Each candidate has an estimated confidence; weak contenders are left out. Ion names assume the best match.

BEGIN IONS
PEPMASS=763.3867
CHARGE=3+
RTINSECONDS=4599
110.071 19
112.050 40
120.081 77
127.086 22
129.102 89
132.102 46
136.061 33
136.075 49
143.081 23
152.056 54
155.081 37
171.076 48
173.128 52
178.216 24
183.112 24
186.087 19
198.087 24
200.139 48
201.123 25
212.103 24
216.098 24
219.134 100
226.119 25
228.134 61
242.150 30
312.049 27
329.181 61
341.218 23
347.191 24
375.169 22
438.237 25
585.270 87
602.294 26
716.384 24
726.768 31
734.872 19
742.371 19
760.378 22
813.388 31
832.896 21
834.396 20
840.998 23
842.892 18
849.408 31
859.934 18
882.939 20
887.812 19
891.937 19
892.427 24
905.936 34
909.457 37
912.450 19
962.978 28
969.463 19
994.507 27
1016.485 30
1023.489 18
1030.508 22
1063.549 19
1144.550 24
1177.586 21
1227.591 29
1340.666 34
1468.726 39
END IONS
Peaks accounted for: y1+ at 132.10 | y2+ at 219.13 | y3+ at 347.19 | y10+ at 1177.59 | b2+ at 228.13 | b3+ at 341.22 | b5+ at 602.29 | b7+ at 813.39 | y2-H2O+ at 201.12 | y3-H2O+ at 329.18 | b4-NH3+ at 438.24 | b5-NH3+ at 585.27 | b8-NH3+ at 909.46 | b9-NH3+ at 1023.49 | b15-NH3++ at 832.90 | b16-H2O++ at 905.94 | b17-NH3++ at 962.98 | a2+ at 200.14 | internal LNM(ox) at 375.17 | imm F at 120.08
Hits: {"QVLNM(ox)PNLNADQRNGFIQSL": 0.90}
Monoisotopic mass: 2287.1379 Da; Mass error: +0.2 ppm; Bonds covered: 8 of 19; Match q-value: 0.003; From protein: Immunoglobulin G-binding protein A (spa, P38507); Protein positions: 49-68; Observed mass: 2287.138 Da; Residues whose order the peaks leave open: Q1-V2, N4-M5, P6-N7, L8-A10, D11-I17

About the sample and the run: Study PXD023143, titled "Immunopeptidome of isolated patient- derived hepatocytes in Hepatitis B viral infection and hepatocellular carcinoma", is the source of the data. Sample organism: Homo sapiens. The sample: extract: HLA-I bound peptides (immunoprecipitation). No digest: the peptides were measured without adding a protease. Acquisition: HCD on Orbitrap Fusion Lumos.